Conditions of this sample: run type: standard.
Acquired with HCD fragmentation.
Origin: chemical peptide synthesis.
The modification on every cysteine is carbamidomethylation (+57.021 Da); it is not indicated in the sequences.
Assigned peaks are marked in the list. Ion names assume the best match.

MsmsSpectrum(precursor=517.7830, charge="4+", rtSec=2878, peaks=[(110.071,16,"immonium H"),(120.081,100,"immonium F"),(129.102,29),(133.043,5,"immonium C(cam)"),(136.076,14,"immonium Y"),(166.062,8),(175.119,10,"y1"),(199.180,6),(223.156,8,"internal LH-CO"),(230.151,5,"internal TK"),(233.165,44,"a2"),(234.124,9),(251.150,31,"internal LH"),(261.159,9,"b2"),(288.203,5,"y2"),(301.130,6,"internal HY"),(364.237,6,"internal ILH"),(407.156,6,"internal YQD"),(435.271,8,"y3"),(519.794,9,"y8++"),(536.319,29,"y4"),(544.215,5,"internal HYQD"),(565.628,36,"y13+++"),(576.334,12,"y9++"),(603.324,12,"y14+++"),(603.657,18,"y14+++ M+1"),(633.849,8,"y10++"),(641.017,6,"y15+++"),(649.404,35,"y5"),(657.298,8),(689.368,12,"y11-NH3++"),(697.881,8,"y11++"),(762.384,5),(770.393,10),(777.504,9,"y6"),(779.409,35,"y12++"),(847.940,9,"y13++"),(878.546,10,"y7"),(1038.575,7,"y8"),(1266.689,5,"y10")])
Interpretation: FILHYQDLCTKLTFLR (prob. 0.99)
Molecular formula: C97H150N24O24S | Calculated monoisotopic mass: 2067.0976 Da | Share of listed intensity explained: 88% | Observed mass: 2067.103 Da